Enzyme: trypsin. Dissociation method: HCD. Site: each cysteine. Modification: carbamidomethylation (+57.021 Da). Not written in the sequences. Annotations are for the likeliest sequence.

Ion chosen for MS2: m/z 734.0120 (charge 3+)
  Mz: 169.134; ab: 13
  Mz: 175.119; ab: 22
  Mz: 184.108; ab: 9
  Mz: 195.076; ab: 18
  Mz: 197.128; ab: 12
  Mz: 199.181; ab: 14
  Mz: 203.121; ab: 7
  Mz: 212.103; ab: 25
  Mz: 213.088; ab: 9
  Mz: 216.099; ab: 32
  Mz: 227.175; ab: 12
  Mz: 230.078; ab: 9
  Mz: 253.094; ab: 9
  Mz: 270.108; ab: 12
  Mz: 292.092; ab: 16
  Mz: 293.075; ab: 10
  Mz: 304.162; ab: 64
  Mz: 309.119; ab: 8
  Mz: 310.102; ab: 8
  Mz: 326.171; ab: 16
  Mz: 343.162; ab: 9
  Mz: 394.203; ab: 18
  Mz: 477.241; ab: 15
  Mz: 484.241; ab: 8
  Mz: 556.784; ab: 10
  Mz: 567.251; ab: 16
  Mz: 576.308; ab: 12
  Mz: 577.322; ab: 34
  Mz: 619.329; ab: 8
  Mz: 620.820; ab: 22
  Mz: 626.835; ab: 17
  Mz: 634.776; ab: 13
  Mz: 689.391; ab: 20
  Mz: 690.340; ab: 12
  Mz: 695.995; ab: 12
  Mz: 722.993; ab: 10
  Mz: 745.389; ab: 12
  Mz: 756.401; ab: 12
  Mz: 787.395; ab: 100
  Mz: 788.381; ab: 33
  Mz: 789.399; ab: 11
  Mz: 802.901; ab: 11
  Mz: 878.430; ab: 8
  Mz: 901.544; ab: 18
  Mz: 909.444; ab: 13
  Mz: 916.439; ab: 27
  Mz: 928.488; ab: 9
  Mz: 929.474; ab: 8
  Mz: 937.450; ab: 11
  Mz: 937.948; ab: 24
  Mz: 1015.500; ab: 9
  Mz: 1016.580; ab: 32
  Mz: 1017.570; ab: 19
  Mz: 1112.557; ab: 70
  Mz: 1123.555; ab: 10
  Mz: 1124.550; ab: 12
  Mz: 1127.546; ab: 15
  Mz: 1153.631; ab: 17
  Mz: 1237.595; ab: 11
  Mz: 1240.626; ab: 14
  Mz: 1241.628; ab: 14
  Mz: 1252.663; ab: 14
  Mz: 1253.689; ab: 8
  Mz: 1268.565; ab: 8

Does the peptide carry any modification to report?
None.

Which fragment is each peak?
175.12  y1
304.16  y2
690.34  y6
787.40  y7
394.20  y7²⁺
916.44  y8
1015.50  y9
1112.56  y10
556.78  y10²⁺
802.90  y15²⁺
937.45  y18²⁺
696.00  y20³⁺
212.10  b2
195.08  b2-NH3
309.12  b3-H2O
310.10  b3-NH3
184.11  a2
270.11  internal PDG
326.17  internal PVE
484.24  internal PGTID

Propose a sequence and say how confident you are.
NPDGPDGSGYKPVEPGTIDER, probability 0.99
Likely also present: SQVHDIVLVGGSTR/2 at m/z 734.40, with b2 216.10, y5 477.24, b5 567.25, y6 576.31, y7 689.39, y9 901.54, y10 1016.58, y11 1153.63